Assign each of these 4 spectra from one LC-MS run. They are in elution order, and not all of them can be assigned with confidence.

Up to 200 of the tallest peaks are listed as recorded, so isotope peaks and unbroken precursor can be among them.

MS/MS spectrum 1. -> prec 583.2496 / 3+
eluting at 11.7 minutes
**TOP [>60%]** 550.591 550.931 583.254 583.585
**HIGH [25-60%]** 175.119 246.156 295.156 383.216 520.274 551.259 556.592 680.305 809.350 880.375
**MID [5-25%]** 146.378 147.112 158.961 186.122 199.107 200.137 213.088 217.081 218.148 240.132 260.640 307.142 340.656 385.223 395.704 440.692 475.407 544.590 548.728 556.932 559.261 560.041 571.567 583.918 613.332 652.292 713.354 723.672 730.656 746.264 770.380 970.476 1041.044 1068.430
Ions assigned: 175.119 y1, 246.156 y2, 383.216 y3, 520.274 y4, 260.640 y4 2+, 680.305 y5, 340.656 y5 2+, 809.350 y6, 880.375 y7, 440.692 y7 2+, 548.728 y9 2+, 652.292 b6, 1068.430 b10, 770.380 b8-H3PO4, 970.476 b10-H3PO4, 550.591 parent-H3PO4 3+, 217.081 internal SE
ID: GRGS[+79.9663]TISEAEC[+57.0215]HHAR 70% / GRGST[+79.9663]ISEAEC[+57.0215]HHAR 25%
Protein: PHD finger protein 24 (Phf24, Q80TL4)

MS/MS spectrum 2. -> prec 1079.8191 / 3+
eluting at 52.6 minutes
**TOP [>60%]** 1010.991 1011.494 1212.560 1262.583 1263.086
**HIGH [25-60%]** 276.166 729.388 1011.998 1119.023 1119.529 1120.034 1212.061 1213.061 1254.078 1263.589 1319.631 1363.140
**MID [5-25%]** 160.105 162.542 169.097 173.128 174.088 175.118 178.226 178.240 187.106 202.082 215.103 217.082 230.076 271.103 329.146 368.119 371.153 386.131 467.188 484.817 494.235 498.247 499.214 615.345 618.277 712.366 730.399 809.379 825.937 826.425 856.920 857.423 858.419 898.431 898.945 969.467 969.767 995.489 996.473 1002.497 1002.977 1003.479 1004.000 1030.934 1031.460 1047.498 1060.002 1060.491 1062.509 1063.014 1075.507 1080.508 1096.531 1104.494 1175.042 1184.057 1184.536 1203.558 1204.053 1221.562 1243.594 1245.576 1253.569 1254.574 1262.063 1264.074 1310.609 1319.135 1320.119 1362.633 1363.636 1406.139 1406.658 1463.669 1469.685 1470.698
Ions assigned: 175.118 y1, 276.166 y2, 615.345 y5, 729.388 y6, 995.489 y8, 498.247 y8 2+, 1096.531 y9, 1243.594 y10, 1469.685 y12, 215.103 b2, 329.146 b3, 712.366 y6-NH3, 898.431 y15-H3PO4 2+, 1010.991 y17-H3PO4 2+, 1075.507 y18-H3PO4 2+, 1119.023 y19-H3PO4 2+, 1212.061 y21-H3PO4 2+, 1262.583 y22-H3PO4 2+, 1319.135 y23-H3PO4 2+, 1362.633 y24-H3PO4 2+, 187.106 a2, 174.088 internal NS-CO, 202.082 internal NS, 217.082 internal ES, 230.076 internal DN, 1011.494 y17-H3PO4 2+ 13C, 1011.998 y17-H3PO4 2+ 13C2, 1119.529 y19-H3PO4 2+ 13C, 1120.034 y19-H3PO4 2+ 13C2, 1212.560 y21-H3PO4 2+ 13C, 1213.061 y21-H3PO4 2+ 13C2, 1263.086 y22-H3PO4 2+ 13C, 1263.589 y22-H3PO4 2+ 13C2, 1319.631 y23-H3PO4 2+ 13C, 1363.140 y24-H3PO4 2+ 13C, 1363.636 y24-H3PO4 2+ 13C2, 1470.698 y12 13C
ID: VDNSSLTGESEPQTRS[+79.9663]PEFTHENPLETR 60% / VDNSSLTGESEPQT[+79.9663]RSPEFTHENPLETR 35%
Protein: Sodium/potassium-transporting ATPase subunit alpha-2 (Atp1a2, Q6PIE5)

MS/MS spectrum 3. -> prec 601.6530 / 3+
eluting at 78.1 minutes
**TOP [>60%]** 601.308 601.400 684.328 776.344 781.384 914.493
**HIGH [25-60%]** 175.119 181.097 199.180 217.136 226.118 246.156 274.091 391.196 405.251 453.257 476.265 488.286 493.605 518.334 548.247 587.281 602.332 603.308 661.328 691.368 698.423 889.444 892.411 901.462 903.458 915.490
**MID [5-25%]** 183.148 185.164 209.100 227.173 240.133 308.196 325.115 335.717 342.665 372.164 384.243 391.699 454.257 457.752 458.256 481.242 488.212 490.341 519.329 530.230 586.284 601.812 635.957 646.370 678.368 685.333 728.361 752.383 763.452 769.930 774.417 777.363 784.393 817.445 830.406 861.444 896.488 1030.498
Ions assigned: 175.119 y1, 246.156 y2, 587.281 y5, 684.328 y6, 342.665 y6 2+, 781.384 y7, 391.196 y7 2+, 530.230 y9 2+, 227.173 b2, 518.334 b5, 481.242 y9-H3PO4 2+, 691.368 y13-H3PO4 2+, 199.180 a2, 490.341 a5, 308.196 internal LPP, 405.251 internal LPPP, 391.699 y7 2+ 13C, 685.333 y6 13C
ID: ILPPPLIPT[+79.9663]PPPDEAR 99%
Molecular formula: C81H132N19O25P
Share of listed intensity explained: 27%
Cleavages seen: 8 of 15
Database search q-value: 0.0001
Protein: Sorting nexin-15 (Snx15, Q91WE1)
Order taken from the database: P8-T9, P12-E14

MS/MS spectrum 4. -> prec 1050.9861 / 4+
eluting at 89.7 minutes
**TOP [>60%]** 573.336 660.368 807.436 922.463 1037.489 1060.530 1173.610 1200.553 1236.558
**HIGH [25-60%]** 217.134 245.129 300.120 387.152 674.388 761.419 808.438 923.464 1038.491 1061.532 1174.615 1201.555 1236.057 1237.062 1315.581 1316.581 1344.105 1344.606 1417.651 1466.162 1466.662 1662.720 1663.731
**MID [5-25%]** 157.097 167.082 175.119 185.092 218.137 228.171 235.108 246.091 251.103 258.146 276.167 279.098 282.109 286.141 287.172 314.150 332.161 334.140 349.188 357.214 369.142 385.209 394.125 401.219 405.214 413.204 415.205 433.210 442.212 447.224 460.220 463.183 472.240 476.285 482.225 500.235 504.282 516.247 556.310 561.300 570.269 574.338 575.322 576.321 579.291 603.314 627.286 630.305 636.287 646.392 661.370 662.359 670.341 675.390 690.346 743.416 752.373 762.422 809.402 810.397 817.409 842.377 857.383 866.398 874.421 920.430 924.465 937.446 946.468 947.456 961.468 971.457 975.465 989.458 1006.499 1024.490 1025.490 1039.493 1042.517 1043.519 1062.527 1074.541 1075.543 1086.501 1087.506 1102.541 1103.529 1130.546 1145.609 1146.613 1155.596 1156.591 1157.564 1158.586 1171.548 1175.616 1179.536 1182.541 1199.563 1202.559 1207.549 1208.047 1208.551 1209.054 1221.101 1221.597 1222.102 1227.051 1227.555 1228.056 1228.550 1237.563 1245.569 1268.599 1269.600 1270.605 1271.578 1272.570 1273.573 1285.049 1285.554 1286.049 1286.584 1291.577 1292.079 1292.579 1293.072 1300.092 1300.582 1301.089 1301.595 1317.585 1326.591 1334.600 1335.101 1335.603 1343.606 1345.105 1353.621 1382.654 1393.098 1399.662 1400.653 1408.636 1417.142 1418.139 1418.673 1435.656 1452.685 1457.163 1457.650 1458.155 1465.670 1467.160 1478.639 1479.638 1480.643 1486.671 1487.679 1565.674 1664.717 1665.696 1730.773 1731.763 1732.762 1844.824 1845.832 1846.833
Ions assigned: 175.119 y1, 276.167 y2, 476.285 y4, 573.336 y5, 287.172 y5 2+, 660.368 y6, 807.436 y7, 922.463 y8, 1037.489 y9, 1200.553 y10, 1315.581 y11, 1478.639 y12, 1565.674 y13, 1662.720 y14, 1285.049 y23 2+, 228.171 b2, 357.214 b3, 504.282 b4, 561.300 b5, 674.388 b6, 761.419 b7, 1060.530 b10, 1173.610 b11, 556.310 y5-NH3, 1182.541 y10-H2O, 1731.763 y15-H3PO4, 1844.824 y16-H3PO4, 1207.549 y22-H3PO4 2+, 1236.057 y23-H3PO4 2+, 1300.092 y24-H3PO4 2+, 1343.606 y25-H3PO4 2+, 1417.142 y26-H3PO4 2+, 1465.670 y27-H3PO4 2+, 743.416 b7-H2O, 1042.517 b10-H2O, 1155.596 b11-H2O, 937.446 b19-NH3 2+, 1221.101 b24-H3PO4 2+, 1353.621 b26-NH3 2+, 646.392 a6, 157.097 internal SP-CO, 167.082 internal SP-H2O, 185.092 internal SP, 217.134 internal PF-CO, 235.108 internal FS, 245.129 internal PF, 251.103 internal SY, 258.146 internal KE, 279.098 internal YD, 282.109 internal PSD-H2O, 300.120 internal PSD, 314.150 internal PFS-H2O, 332.161 internal PFS, 334.140 internal EFG, 385.209 internal ISPS, 387.152 internal SPSD, 394.125 internal DYD, 405.214 internal KEF, 413.204 internal PSDI, 447.224 internal EFGI, 460.220 internal PFSQ, 463.183 internal PSYD, 218.137 internal PF-CO 13C, 574.338 y5 13C, 661.370 y6 13C, 675.390 b6 13C, 762.422 b7 13C, 808.438 y7 13C, 923.464 y8 13C, 924.465 y8 13C2, 1038.491 y9 13C, 1039.493 y9 13C2, 1043.519 b10-H2O 13C, 1061.532 b10 13C, 1062.527 b10 13C2, 1156.591 b11-H2O 13C, 1174.615 b11 13C, 1175.616 b11 13C2, 1201.555 y10 13C, 1202.559 y10 13C2, 1208.047 y22-H3PO4 2+ 13C, 1208.551 y22-H3PO4 2+ 13C2, 1209.054 y22-H3PO4 2+ 13C3, 1221.597 b24-H3PO4 2+ 13C, 1222.102 b24-H3PO4 2+ 13C2, 1236.558 y23-H3PO4 2+ 13C, 1237.062 y23-H3PO4 2+ 13C2, 1237.563 y23-H3PO4 2+ 13C3, 1285.554 y23 2+ 13C, 1286.049 y23 2+ 13C2, 1316.581 y11 13C, 1317.585 y11 13C2, 1344.105 y25-H3PO4 2+ 13C, 1344.606 y25-H3PO4 2+ 13C2, 1345.105 y25-H3PO4 2+ 13C3, 1417.651 y26-H3PO4 2+ 13C, 1466.162 y27-H3PO4 2+ 13C, 1466.662 y27-H3PO4 2+ 13C2, 1467.160 y27-H3PO4 2+ 13C3, 1479.638 y12 13C, 1480.643 y12 13C2, 1663.731 y14 13C, 1732.762 y15-H3PO4 13C, 1845.832 y16-H3PO4 13C, 1846.833 y16-H3PO4 13C2
ID: VKEFGISPSDIPFSQGGGSRPDLS[+79.9663]PSYDYDDFSPSITR 80% / VKEFGISPSDIPFSQGGGS[+79.9663]RPDLSPSYDYDDFSPSITR 15%
Protein: Isoform 1 of Kinesin-like protein KIF2A (Kif2a, P28740-1)

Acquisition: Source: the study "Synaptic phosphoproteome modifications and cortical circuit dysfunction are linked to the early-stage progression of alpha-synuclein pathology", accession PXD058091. Sample origin: Mus musculus. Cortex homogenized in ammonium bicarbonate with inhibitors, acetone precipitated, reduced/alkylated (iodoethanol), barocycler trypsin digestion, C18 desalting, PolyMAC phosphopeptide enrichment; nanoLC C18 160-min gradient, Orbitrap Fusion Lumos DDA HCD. Recorded for this sample: strain: C57; material: sensorimotor cortex homogenate; treatment: alpha-synuclein preformed fibrils; time: 3 months post-injection; extract: phosphopeptide enrichment (PolyMAC). Proteolysis was carried out with trypsin. Acquisition: HCD on Orbitrap Fusion Lumos.